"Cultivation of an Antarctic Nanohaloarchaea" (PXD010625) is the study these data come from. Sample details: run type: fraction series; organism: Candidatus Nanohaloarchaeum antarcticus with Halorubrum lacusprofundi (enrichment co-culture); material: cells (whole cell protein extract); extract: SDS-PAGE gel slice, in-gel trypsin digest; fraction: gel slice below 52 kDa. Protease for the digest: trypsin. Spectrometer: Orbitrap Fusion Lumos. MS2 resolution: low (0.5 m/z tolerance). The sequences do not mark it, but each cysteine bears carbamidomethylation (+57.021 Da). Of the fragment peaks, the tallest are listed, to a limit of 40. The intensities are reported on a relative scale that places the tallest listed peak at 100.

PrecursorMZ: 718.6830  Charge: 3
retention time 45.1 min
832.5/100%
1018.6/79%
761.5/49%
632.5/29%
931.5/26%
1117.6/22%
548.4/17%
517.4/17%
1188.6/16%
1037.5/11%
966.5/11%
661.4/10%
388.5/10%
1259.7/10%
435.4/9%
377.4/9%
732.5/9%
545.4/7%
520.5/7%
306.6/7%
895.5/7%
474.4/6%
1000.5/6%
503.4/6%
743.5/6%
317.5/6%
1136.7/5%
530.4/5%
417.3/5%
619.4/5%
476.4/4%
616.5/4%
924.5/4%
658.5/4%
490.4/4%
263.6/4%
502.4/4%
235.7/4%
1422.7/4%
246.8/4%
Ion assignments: 388.5: y4; 517.4: y5; 632.5: y6; 761.5: y7; 832.5: y8; 931.5: y9; 1018.6: y10; 1117.6: y11; 1188.6: y12; 1259.7: y13; 1422.7: y14; 435.4: b4; 548.4: b5; 661.4: b6; 732.5: b7; 895.5: b8; 966.5: b9; 1037.5: b10; 1136.7: b11; 743.5: y7-H2O; 1000.5: y10-H2O; 530.4: b5-H2O
Call: GDFDLIAYAAVSVAEDEAAAR
Certainty: near certain
Formula: C94H144N24O34
Calculated monoisotopic mass: 2153.0277 Da
Mass error: -0.2 ppm
Explained intensity: 83%
Cleavages seen: 14 of 20
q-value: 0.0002
Neutral mass: 2153.027 Da